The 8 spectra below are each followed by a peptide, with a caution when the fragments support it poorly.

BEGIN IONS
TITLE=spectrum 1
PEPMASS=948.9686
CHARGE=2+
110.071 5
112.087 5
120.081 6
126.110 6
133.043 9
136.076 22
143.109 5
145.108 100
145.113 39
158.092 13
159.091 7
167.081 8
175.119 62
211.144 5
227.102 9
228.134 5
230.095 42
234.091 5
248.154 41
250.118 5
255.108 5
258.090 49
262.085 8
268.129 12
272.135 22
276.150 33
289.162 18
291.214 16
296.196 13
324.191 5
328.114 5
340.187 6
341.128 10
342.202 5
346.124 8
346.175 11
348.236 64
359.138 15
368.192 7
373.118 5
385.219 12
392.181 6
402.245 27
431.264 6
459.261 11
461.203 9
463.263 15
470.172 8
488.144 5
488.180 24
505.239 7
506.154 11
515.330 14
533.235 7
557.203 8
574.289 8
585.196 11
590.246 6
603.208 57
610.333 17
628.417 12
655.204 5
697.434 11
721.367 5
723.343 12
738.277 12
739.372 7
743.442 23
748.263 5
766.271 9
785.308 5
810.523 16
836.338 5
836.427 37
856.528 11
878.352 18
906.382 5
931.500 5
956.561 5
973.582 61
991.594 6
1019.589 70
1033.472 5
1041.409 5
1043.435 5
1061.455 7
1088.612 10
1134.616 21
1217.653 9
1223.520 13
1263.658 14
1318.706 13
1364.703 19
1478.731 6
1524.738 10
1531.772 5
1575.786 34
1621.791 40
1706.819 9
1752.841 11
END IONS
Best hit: [iTRAQ4plex]-MPC[Carbamidomethyl]TEDYLS[Formyl]LILNR, probability 90%
Cleavages seen: 13 of 13
Annotated peaks:
| m/z | ion |
|---|---|
| 112.087 | imm R-NH3 |
| 133.043 | imm C(cam) |
| 136.076 | imm Y |
| 145.108 | cleaved tag |
| 158.092 | y1-NH3 |
| 175.119 | y1 |
| 248.154 | a1 |
| 272.135 | y2-NH3 |
| 276.150 | b1 |
| 289.162 | y2 |
| 324.191 | internal LS[Formyl]L-H2O |
| 328.114 | internal TED-H2O |
| 341.128 | internal PC[Carbamidomethyl]T-H2O |
| 342.202 | internal LS[Formyl]L |
| 346.124 | internal TED |
| 359.138 | internal PC[Carbamidomethyl]T |
| 385.219 | y3-NH3 |
| 392.181 | internal DYL |
| 402.245 | y3 |
| 488.180 | internal PC[Carbamidomethyl]TE |
| 505.239 | a3 |
| 506.154 | internal C[Carbamidomethyl]TED |
| 515.330 | y4 |
| 533.235 | b3 |
| 603.208 | internal PC[Carbamidomethyl]TED |
| 628.417 | y5 |
| 743.442 | y6 |
| 766.271 | internal PC[Carbamidomethyl]TEDY |
| 856.528 | y7 |
| 878.352 | b6 |
| 1019.589 | y8 |
| 1041.409 | b7 |
| 1134.616 | y9 |
| 1263.658 | y10 |
| 1364.703 | y11 |
| 1524.738 | y12 |
| 1621.791 | y13 |

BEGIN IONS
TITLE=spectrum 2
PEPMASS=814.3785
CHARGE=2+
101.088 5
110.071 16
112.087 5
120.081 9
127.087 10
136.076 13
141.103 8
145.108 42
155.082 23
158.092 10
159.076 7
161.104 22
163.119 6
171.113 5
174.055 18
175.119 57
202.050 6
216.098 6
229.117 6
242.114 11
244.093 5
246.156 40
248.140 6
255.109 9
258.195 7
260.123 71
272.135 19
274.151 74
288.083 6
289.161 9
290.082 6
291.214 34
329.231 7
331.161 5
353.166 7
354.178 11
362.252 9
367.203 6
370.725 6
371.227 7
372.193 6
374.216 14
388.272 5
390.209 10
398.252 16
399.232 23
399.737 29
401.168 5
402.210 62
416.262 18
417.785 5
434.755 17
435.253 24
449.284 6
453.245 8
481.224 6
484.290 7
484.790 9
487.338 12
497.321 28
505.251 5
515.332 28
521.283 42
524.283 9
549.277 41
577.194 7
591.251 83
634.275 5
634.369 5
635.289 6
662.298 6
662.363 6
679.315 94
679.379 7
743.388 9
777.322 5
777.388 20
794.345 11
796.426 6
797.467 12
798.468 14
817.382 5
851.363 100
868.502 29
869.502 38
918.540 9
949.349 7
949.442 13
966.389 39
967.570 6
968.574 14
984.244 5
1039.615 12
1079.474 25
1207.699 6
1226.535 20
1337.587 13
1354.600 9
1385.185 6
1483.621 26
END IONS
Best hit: [iTRAQ4plex]-EQFLDGDAW[Dioxidation]TNR, probability 90%
Cleavages seen: 10 of 11
Annotated peaks:
| m/z | ion |
|---|---|
| 112.087 | imm R-NH3 |
| 120.081 | imm F |
| 145.108 | cleaved tag |
| 158.092 | y1-NH3 |
| 175.119 | y1 |
| 216.098 | internal TN |
| 229.117 | internal LD |
| 244.093 | internal GDA |
| 246.156 | a1 |
| 272.135 | y2-NH3 |
| 274.151 | b1 |
| 288.083 | internal DGD |
| 289.161 | y2 |
| 374.216 | a2 |
| 390.209 | y3 |
| 401.168 | internal LDGD |
| 402.210 | b2 |
| 521.283 | a3 |
| 549.277 | b3 |
| 591.251 | y4-NH3 |
| 634.369 | a4 |
| 662.363 | b4 |
| 679.315 | y5 |
| 777.322 | y6-NH3 |
| 777.388 | b5 |
| 794.345 | y6 |
| 817.382 | b6-NH3 |
| 851.363 | y7 |
| 949.442 | b7 |
| 966.389 | y8 |
| 1079.474 | y9 |
| 1226.535 | y10 |
| 1354.600 | y11 |

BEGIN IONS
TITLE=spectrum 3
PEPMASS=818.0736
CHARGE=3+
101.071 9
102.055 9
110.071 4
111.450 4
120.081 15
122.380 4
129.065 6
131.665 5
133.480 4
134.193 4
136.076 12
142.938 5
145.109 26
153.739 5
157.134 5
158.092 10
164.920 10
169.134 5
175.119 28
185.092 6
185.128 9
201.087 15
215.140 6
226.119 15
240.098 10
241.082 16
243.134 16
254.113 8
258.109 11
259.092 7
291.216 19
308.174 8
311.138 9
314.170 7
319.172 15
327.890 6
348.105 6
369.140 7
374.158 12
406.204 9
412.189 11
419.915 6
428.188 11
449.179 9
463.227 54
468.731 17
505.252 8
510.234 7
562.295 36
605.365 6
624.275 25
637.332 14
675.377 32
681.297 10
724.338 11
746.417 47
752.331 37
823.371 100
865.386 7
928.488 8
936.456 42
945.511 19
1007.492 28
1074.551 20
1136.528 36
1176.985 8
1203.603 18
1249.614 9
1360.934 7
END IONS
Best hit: [iTRAQ4plex]-YSN[Deamidated]NGAALAELEEQAALVGSGSR, probability 60%; alternatively [iTRAQ4plex]-YSNN[Deamidated]GAALAELEEQAALVGSGSR, probability 40%
Annotated peaks (top candidate):
| m/z | ion |
|---|---|
| 101.071 | imm Q |
| 102.055 | imm E |
| 129.065 | internal GA |
| 136.076 | imm Y |
| 145.109 | cleaved tag |
| 157.134 | internal AL-CO |
| 158.092 | y1-NH3 |
| 175.119 | y1 |
| 185.128 | internal AL |
| 201.087 | internal AE |
| 215.140 | internal EL-CO |
| 240.098 | internal EQ-H2O |
| 241.082 | internal EE-H2O |
| 243.134 | internal EL |
| 258.109 | internal EQ |
| 259.092 | internal EE |
| 308.174 | b1 |
| 314.170 | internal LAE |
| 319.172 | y3 |
| 406.204 | y4 |
| 463.227 | y5 |
| 510.234 | b3 |
| 562.295 | y6 |
| 624.275 | b4 |
| 675.377 | y7 |
| 681.297 | b5 |
| 724.338 | a6 |
| 746.417 | y8 |
| 752.331 | b6 |
| 823.371 | b7 |
| 928.488 | y10-NH3 |
| 936.456 | b8 |
| 945.511 | y10 |
| 1007.492 | b9 |
| 1074.551 | y11 |
| 1136.528 | b10 |
| 1203.603 | y12 |
| 1249.614 | b11 |

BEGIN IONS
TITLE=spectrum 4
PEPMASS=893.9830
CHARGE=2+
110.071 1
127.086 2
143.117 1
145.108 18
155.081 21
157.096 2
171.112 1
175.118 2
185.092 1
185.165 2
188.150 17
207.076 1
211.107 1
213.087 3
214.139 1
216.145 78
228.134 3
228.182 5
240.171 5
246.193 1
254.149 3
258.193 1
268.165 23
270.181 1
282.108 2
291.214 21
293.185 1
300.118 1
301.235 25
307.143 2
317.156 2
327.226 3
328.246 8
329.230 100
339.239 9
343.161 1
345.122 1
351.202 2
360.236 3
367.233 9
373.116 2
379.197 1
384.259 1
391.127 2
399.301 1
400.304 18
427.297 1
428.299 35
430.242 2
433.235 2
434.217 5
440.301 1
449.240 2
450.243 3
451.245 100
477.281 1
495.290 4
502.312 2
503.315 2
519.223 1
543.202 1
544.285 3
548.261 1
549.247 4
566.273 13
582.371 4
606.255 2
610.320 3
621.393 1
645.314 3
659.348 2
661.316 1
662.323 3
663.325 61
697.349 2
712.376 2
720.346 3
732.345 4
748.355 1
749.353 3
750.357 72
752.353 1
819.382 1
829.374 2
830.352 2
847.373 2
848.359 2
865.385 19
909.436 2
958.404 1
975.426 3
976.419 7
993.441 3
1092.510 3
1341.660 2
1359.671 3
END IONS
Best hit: [iTRAQ4plex]-AIVPGIVQN[Deamidated]SPDC[Carbamidomethyl]K[iTRAQ4plex], probability 99%
Cleavages seen: 12 of 13
Annotated peaks:
| m/z | ion |
|---|---|
| 127.086 | internal PG-CO |
| 143.117 | internal GI-CO |
| 145.108 | cleaved tag |
| 155.081 | internal PG |
| 157.096 | internal SP-CO |
| 171.112 | internal GI |
| 185.092 | internal SP |
| 188.150 | a1 |
| 213.087 | internal PD |
| 216.145 | b1 |
| 228.134 | internal VQ |
| 254.149 | internal VPG |
| 268.165 | internal PGI |
| 270.181 | internal GIV |
| 282.108 | internal N[Deamidated]SP-H2O |
| 291.214 | y1 |
| 300.118 | internal N[Deamidated]SP |
| 301.235 | a2 |
| 329.230 | b2 |
| 343.161 | internal VQN[Deamidated] |
| 367.233 | internal IVPG |
| 373.116 | internal PDC[Carbamidomethyl] |
| 400.304 | a3 |
| 428.299 | b3 |
| 433.235 | y2-H2O |
| 434.217 | y2-NH3 |
| 451.245 | y2 |
| 495.290 | internal PGIVQ |
| 548.261 | y3-H2O |
| 549.247 | y3-NH3 |
| 566.273 | y3 |
| 582.371 | b5 |
| 610.320 | internal PGIVQN[Deamidated] |
| 645.314 | y4-H2O |
| 663.325 | y4 |
| 732.345 | y5-H2O |
| 750.357 | y5 |
| 847.373 | y6-H2O |
| 848.359 | y6-NH3 |
| 865.385 | y6 |
| 975.426 | y7-H2O |
| 976.419 | y7-NH3 |
| 993.441 | y7 |
| 1092.510 | y8 |
| 1341.660 | y11-H2O |
| 1359.671 | y11 |

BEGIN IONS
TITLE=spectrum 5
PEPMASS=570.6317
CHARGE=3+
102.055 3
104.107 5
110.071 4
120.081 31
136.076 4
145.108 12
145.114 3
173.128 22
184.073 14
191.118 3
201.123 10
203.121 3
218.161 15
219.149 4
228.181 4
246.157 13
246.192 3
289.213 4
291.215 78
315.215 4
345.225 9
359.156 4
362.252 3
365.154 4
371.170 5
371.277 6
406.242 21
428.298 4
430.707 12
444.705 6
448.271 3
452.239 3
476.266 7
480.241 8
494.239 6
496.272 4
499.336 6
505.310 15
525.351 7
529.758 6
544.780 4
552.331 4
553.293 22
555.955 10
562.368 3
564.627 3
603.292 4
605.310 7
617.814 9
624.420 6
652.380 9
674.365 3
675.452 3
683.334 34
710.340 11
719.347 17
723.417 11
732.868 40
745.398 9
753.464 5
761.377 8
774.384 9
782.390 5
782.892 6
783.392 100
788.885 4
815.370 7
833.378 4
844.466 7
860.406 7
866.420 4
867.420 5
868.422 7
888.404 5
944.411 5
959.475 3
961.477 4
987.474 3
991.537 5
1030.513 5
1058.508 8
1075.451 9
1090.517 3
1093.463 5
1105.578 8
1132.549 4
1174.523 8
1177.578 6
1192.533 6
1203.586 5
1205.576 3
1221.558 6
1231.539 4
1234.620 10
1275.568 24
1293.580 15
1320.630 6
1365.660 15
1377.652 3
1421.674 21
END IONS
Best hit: unassigned

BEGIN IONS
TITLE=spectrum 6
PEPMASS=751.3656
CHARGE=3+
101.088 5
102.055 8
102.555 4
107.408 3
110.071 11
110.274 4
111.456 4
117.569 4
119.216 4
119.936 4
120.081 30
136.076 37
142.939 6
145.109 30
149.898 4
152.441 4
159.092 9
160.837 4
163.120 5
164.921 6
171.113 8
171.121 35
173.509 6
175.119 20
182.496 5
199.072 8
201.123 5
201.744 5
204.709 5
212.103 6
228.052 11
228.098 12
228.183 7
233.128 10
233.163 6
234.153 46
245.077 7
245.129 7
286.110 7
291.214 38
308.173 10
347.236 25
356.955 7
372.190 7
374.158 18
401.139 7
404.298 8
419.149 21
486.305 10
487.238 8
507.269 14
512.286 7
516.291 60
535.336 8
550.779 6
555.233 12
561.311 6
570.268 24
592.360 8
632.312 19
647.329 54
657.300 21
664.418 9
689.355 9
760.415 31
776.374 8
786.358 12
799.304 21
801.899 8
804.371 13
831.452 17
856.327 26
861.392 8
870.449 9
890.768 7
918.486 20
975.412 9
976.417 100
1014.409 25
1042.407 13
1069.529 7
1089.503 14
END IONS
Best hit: [iTRAQ4plex]-YFDSFGDLSSASAIMGN[Ammonia-loss]AK[iTRAQ4plex], probability 70%
Annotated peaks:
| m/z | ion |
|---|---|
| 120.081 | imm F |
| 136.076 | imm Y |
| 145.109 | cleaved tag |
| 201.123 | internal LS |
| 291.214 | y1 |
| 308.173 | b1 |
| 516.291 | y4 |
| 570.268 | b3 |
| 647.329 | y5 |
| 657.300 | b4 |
| 760.415 | y6 |
| 776.374 | a5 |
| 786.358 | b5-H2O |
| 804.371 | b5 |
| 831.452 | y7 |
| 861.392 | b6 |
| 918.486 | y8 |
| 976.417 | b7 |
| 1089.503 | b8 |

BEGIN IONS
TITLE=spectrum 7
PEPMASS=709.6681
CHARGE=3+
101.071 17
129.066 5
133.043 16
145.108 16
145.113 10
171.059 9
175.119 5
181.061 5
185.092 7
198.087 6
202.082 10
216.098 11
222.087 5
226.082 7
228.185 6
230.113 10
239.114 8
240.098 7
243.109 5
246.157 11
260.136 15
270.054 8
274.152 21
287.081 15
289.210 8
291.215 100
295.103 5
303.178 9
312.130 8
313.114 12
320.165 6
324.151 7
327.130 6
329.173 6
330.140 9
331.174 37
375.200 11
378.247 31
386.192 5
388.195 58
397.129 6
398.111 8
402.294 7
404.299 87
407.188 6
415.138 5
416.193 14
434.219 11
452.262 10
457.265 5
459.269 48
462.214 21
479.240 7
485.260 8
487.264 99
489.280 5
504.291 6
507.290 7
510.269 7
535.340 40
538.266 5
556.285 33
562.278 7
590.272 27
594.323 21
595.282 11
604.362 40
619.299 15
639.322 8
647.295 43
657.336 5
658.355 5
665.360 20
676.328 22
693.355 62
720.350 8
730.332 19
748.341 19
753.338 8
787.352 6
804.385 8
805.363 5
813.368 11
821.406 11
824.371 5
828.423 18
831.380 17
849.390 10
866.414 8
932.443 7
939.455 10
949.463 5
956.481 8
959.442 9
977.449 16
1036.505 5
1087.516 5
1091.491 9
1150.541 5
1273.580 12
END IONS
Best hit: not identified

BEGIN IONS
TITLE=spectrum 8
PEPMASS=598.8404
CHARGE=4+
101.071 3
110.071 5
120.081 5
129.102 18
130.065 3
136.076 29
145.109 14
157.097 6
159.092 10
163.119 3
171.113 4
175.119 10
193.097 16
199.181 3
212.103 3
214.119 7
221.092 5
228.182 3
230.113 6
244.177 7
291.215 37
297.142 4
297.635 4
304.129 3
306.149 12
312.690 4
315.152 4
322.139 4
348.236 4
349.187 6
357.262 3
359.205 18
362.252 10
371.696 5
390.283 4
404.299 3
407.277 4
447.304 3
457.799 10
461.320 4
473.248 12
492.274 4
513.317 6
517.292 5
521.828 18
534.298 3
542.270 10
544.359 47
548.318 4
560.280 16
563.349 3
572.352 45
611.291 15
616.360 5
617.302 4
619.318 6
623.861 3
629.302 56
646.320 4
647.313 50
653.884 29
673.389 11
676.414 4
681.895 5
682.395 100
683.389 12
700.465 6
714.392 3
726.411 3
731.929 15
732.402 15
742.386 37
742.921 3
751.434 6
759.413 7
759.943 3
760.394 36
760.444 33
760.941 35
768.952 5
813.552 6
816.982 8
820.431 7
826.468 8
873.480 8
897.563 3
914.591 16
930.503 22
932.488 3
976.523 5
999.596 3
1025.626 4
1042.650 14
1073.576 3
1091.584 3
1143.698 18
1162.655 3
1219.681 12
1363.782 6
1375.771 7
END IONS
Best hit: [iTRAQ4plex]-VN[Deamidated]NSSLIGVGYTQTLRPGVK[iTRAQ4plex], probability 95%
Cleavages seen: 19 of 19
Annotated peaks:
| m/z | ion |
|---|---|
| 101.071 | imm Q |
| 129.102 | internal GV-CO |
| 136.076 | imm Y |
| 145.109 | cleaved tag |
| 157.097 | internal GV |
| 171.113 | internal IG |
| 193.097 | internal GY-CO |
| 212.103 | internal TQ-H2O |
| 214.119 | internal GVG |
| 221.092 | internal GY |
| 230.113 | internal TQ |
| 244.177 | b1 |
| 291.215 | y1 |
| 304.129 | internal GYT-H2O |
| 322.139 | internal GYT |
| 359.205 | b2 |
| 390.283 | y2 |
| 407.277 | y6(2+) |
| 447.304 | y3 |
| 457.799 | y7(2+) |
| 473.248 | b3 |
| 513.317 | y8-NH3(2+) |
| 521.828 | y8(2+) |
| 542.270 | b4-H2O |
| 544.359 | y4 |
| 560.280 | b4 |
| 563.349 | y9-H2O(2+) |
| 572.352 | y9(2+) |
| 619.318 | a5 |
| 629.302 | b5-H2O |
| 647.313 | b5 |
| 653.884 | y10(2+) |
| 673.389 | y11-H2O(2+) |
| 682.395 | y11(2+) |
| 700.465 | y5 |
| 731.929 | y12(2+) |
| 732.402 | a6 |
| 742.386 | b6-H2O |
| 751.434 | y13-H2O(2+) |
| 760.394 | b6 |
| 760.444 | y13(2+) |
| 760.941 | y13(2+) iso1 |
| 816.982 | y14(2+) |
| 873.480 | b7 |
| 897.563 | y7-NH3 |
| 914.591 | y7 |
| 930.503 | b8 |
| 1025.626 | y8-NH3 |
| 1042.650 | y8 |
| 1143.698 | y9 |
| 1363.782 | y11 |

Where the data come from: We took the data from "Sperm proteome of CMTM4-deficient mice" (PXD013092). Sample: Mus musculus. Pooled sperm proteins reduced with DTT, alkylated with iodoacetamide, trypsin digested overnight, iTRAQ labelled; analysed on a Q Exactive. Conditions of this sample: material: sperm; itraq mix: Cmtm4 knockout and wild type. Protease: trypsin. Which instrument? Q Exactive.